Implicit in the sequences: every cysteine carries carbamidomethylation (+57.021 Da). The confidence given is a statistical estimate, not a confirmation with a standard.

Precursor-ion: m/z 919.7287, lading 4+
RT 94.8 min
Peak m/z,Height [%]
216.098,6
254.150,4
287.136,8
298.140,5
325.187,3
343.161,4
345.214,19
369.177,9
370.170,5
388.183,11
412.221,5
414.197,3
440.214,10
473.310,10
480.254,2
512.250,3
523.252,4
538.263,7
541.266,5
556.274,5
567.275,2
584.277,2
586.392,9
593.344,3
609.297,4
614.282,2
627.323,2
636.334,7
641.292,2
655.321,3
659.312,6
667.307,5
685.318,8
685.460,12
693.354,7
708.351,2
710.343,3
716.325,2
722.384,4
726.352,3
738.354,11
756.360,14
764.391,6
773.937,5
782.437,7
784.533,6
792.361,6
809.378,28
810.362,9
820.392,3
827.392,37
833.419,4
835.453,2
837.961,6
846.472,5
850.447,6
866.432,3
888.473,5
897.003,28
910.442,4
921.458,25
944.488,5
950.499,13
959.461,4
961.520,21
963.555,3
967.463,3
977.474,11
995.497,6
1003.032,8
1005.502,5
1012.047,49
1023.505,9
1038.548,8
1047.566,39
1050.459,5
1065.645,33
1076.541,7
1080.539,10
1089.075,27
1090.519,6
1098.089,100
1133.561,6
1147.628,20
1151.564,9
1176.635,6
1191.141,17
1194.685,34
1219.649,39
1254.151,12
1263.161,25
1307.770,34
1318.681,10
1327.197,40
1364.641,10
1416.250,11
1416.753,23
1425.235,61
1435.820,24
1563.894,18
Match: TNATPAEAAPVGASGSVTATETQQQLEGSHVVLKPTK
Certainty: 0.99
Runners-up: -
Calculated monoisotopic mass: 3674.8751 Da; Precursor mass error: +2.9 ppm; Matched intensity: 77%; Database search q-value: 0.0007; Measured neutral mass: 3674.886 Da; Specificity: one end was not made by the enzyme; Residues whose order the peaks leave open: T1-N2, P5-A6, P10-V11, G28-H30, P35-K37
Explained peaks: 216.098 b2 | 254.150 internal PVG | 287.136 b3 | 298.140 internal PAE | 325.187 internal APVG | 343.161 internal AEAA | 345.214 y3 | 369.177 internal PAEA | 370.170 b4-H2O | 388.183 b4 | 412.221 internal PVGAS | 440.214 internal PAEAA | 473.310 y4 | 538.263 b6-H2O | 556.274 b6 | 586.392 y5 | 667.307 b7-H2O | 685.318 b7 | 685.460 y6 | 756.360 b8 | 773.937 y14-NH3 2+ | 784.533 y7 | 809.378 b9-H2O | 810.362 b9-NH3 | 827.392 b9 | 837.961 y15-NH3 2+ | 846.472 y15 2+ | 897.003 y16 2+ | 950.499 y28 3+ | 961.520 y17 2+ | 1003.032 y18-H2O 2+ | 1005.502 b11-H2O | 1012.047 y18 2+ | 1023.505 b11 | 1038.548 y19-H2O 2+ | 1047.566 y19 2+ | 1065.645 y10 | 1080.539 b12 | 1089.075 y20-H2O 2+ | 1098.089 y20 2+ | 1133.561 b13-H2O | 1147.628 y21 2+ | 1151.564 b13 | 1191.141 y22 2+ | 1194.685 y11 | 1219.649 y23 2+ | 1254.151 y24-H2O 2+ | 1263.161 y24 2+ | 1307.770 y12 | 1318.681 y26-NH3 2+ | 1327.197 y26 2+ | 1364.641 b16-H2O | 1416.250 y28-H2O 2+ | 1416.753 y28-NH3 2+ | 1435.820 y13 | 1563.894 y14

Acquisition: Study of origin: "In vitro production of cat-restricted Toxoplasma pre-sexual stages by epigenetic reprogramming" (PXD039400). The study covers Homo sapiens and Toxoplasma gondii RH. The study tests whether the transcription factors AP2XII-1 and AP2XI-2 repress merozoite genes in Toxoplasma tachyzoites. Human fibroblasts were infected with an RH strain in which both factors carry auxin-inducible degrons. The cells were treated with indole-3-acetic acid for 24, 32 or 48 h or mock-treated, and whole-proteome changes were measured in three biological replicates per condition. The sample: strain: RH AP2XII-1 mAID / AP2XI-2 mAID; material: infected human foreskin fibroblast cells; genotype: AP2XII-1 and AP2XI-2 conditional double knockdown (auxin-inducible degron); treatment: indole-3-acetic acid (AP2 depletion); time: 48 h; medium: DMEM with 10% fetal bovine serum. enzyme=trypsin. These spectra were measured on Q Exactive HF.